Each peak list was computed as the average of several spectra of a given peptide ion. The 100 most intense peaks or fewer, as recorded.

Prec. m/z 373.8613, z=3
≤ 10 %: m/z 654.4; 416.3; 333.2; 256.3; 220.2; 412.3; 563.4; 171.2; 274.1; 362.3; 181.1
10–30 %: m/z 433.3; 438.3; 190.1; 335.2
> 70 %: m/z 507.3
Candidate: THNLFGQFR
Confidence in the match: probable
PTMs: none; Formula: C51H74N16O13
Assignments: y4 at 507.3, y5 at 654.4, y3-NH3 at 433.3, b3-H2O at 335.2, a4 at 438.3

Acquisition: Biological source: Zea mays. Fragmentation was carried out by HCD. Fragment m/z values are accurate only to about 0.5.